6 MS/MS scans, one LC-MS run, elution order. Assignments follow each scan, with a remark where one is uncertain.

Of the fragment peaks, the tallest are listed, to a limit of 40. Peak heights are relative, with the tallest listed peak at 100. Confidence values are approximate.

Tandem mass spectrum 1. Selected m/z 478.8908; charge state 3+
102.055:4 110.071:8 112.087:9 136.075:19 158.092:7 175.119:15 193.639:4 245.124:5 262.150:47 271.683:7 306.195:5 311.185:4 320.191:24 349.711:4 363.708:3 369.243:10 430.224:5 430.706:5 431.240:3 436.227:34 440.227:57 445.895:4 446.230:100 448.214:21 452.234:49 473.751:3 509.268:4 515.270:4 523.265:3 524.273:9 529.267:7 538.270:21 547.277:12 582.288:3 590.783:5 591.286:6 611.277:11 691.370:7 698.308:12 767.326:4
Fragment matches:
ion	m/z
y1	175.119
y2	262.150
y4	448.214
y5	611.277
y6	698.308
b1^2+	193.639
y1-17	158.092
y2-17	245.124
y7-98	767.326
b4-98^2+	320.191
b5-98^2+	363.708
b7-98^2+	473.751
b8-98^2+	538.270
prec-98^3+	446.230
immonium E	102.055
immonium R-17	112.087
immonium Y	136.075
Best candidate: (+229.16)-RPSS(+79.97)SYGESR
How sure: good, 90%
Not ruled out: (+229.16)-RPS(+79.97)SSYGESR (speculative, 10%)
Positional isomers that this scan does not fully resolve.
PTMs: a TMT 6/10/11-plex tag on the N-terminus and phosphorylation on S4 | Share of listed intensity explained: 55%

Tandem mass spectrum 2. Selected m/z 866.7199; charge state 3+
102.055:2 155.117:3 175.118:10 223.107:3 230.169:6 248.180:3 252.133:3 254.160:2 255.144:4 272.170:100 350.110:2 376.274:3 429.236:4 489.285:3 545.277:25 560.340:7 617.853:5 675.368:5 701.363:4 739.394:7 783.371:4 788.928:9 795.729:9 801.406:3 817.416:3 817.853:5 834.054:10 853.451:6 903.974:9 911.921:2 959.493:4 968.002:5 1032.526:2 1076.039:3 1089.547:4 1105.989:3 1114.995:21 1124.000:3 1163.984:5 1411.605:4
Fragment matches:
ion	m/z
y1	175.118
y2	272.170
y11	1411.605
b3	489.285
b5	701.363
b6^2+	429.236
b17^2+	1163.984
y2-18	254.160
y2-17	255.144
b8-98	1089.547
b8-98^2+	545.277
b12-98^2+	783.371
b14-98^2+	911.921
b17-98^2+	1114.995
prec-98^3+	834.054
immonium E	102.055
tag ion	230.169
Best candidate: (+229.16)-TASPDRYS(+79.97)PYTDEQYQDPR
How sure: good, 90%
PTMs: a TMT 6/10/11-plex tag on the N-terminus and phosphorylation on S8 | Share of listed intensity explained: 67%

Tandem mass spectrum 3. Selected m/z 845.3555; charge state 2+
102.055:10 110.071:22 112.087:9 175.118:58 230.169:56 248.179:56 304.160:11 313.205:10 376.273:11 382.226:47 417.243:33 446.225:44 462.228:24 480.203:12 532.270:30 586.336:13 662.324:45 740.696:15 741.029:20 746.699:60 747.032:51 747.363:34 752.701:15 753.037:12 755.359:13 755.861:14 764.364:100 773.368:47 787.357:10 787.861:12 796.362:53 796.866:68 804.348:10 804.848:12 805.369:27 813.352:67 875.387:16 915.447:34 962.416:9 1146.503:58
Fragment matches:
ion	m/z
y1	175.118
y2	304.160
y3	417.243
y4	532.270
y7	875.387
y8	962.416
y10	1146.503
b2-98	446.225
b2-64	480.203
prec-98^2+	796.362
prec-64^2+	813.352
immonium E	102.055
immonium R-17	112.087
tag ion	230.169
prec-98^2+ M+1	796.866
Best candidate: (+229.16)-M(+15.99)S(+79.97)PSSPMDDIER
How sure: firm, 99%
PTMs: a TMT 6/10/11-plex tag on the N-terminus, oxidation on M1 and phosphorylation on S2 | Share of listed intensity explained: 43%

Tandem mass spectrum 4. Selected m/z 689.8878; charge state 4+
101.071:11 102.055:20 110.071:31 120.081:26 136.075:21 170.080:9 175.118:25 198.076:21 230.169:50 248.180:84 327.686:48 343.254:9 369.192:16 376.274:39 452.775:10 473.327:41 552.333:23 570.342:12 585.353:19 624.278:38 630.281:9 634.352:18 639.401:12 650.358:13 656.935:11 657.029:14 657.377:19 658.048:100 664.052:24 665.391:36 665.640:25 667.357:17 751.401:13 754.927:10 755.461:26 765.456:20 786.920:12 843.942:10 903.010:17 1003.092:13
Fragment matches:
ion	m/z
y1	175.118
y5^2+	327.686
b1	343.254
b3	585.353
b5	755.461
y11-98^2+	765.456
y14-98^2+	903.010
b15-98^2+	1003.092
prec-98^4+	665.391
immonium Q	101.071
immonium E	102.055
tag ion	230.169
prec-98^4+ M+1	665.640
Best candidate: (+229.16)-LQNLGVSTSPLK(+229.16)PQT(+79.97)PPRER
How sure: fair, 75%
Not ruled out: (+229.16)-LQNLGVSTS(+79.97)PLK(+229.16)PQTPPRER (speculative, 10%)
Positional isomers that this scan does not fully resolve.

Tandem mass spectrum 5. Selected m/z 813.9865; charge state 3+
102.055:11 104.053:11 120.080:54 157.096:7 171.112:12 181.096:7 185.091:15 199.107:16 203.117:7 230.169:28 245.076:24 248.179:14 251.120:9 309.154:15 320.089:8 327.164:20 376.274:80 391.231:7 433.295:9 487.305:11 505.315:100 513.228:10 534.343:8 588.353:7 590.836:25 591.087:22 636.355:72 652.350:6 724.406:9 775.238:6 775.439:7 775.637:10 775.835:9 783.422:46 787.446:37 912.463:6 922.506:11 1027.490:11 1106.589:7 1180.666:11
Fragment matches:
ion	m/z
y1	376.274
y2	505.315
y3	636.355
y4	783.422
y5	912.463
y6	1027.490
b2	185.091
y2-18	487.305
a2	157.096
int. PT-28	171.112
int. PT-18	181.096
int. PT	199.107
int. ED	245.076
int. PTQ-18	309.154
int. DGM(+15.99)	320.089
int. PTQ	327.164
int. PTQGE	513.228
immonium E	102.055
immonium M	104.053
immonium F	120.080
tag ion	230.169
Best candidate: (+42.01)-AAPTQGEDS(+79.97)DDGM(+15.99)DEFMEK(+229.16)
How sure: tentative, 60%
Not ruled out: (+42.01)-AAPT(+79.97)QGEDSDDGM(+15.99)DEFMEK(+229.16) (speculative, 25%)
Positional isomers that this scan does not fully resolve.

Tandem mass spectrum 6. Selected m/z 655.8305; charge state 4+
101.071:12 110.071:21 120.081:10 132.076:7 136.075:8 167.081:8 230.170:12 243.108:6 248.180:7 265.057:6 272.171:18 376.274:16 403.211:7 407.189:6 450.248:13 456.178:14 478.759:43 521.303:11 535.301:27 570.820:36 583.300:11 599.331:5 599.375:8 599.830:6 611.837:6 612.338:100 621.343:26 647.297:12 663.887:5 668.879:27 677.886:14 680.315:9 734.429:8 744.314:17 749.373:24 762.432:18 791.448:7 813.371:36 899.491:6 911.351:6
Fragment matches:
ion	m/z
y2	272.171
y3	403.211
y5	647.297
y7	911.351
y7^2+	456.178
b4	599.375
b5	762.432
b6	899.491
b6^2+	450.248
b7^2+	478.759
b8^2+	535.301
b9^2+	570.820
b10^2+	621.343
b11^2+	677.886
b12^2+	734.429
b13^2+	791.448
y5-64	583.300
y7-98	813.371
y7-98^2+	407.189
b10-18^2+	612.338
b11-18^2+	668.879
int. NQ	243.108
int. PS(+79.97)	265.057
immonium Q	101.071
immonium H	110.071
immonium Y	136.075
tag ion	230.170
Best candidate: (+229.16)-QGAIYHGLATLLNQPS(+79.97)PM(+15.99)MPR
How sure: good, 90%
Not ruled out: (+229.16)-QGAIYHGLATLLNQPS(+79.97)PMM(+15.99)PR (speculative, 10%)
Positional isomers that this scan does not fully resolve.
PTMs: a TMT 6/10/11-plex tag on the N-terminus, phosphorylation on S16 and oxidation on M18 | Share of listed intensity explained: 79%

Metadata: The sample under study is from Danio rerio. Conditions of this sample: material: liver; extract: IMAC phosphopeptide enrichment; tmt mix: wild type and elovl6 knockout livers. Peptides were produced with trypsin as the protease. The peptide ions were fragmented by HCD; the mass spectrometer was Q Exactive Plus.